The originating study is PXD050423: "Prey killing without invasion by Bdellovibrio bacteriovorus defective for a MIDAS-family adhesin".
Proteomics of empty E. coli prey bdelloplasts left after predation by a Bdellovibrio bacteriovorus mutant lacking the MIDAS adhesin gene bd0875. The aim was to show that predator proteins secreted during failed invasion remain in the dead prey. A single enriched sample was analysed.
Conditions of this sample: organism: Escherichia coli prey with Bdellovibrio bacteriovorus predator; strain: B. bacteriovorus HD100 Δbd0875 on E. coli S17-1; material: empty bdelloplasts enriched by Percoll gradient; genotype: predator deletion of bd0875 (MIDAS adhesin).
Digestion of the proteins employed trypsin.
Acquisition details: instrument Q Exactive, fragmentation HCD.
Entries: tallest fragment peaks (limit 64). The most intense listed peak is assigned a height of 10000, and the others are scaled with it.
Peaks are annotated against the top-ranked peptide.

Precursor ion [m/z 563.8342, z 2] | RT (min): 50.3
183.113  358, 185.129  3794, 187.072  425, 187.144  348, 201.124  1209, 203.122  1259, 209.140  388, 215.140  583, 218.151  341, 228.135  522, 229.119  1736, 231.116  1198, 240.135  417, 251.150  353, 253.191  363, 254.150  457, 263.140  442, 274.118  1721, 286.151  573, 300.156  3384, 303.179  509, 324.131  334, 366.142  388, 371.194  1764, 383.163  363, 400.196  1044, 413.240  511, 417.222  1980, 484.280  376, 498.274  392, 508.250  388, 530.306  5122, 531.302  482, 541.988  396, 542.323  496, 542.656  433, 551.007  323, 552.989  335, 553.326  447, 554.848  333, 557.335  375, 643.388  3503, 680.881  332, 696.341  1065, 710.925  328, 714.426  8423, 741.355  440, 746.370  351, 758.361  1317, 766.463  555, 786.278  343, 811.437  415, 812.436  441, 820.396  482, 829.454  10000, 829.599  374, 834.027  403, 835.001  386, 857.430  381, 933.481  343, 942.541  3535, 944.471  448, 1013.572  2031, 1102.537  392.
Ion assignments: 303.179: y2 +QR | 417.222: y3 +N | 530.306: y4 +I | 643.388: y5 +I | 714.426: y6 +A | 829.454: y7 +D | 942.541: y8 +I | 1013.572: y9 +A | 185.129: b2 +LA | 413.240: b4 +ID | 484.280: b5 +A | 286.151: y2-17 | 400.196: y3-17 | 811.437: y7-18 | 812.436: y7-17 | 187.072: int(DA) | 201.124: int(ID-28) | 228.135: int(IN) | 229.119: int(ID) | 300.156: int(AID) | 371.194: int(AIDA)
Leading candidate: LAIDAIINQR (secure, 99%)
PTMs: none | Chemical formula: C49H87N15O15 | Monoisotopic mass: 1125.6506 Da | Intensity explained: 70% | Specificity: one end was not made by the enzyme | Residues the ladder does not order: Q9-R10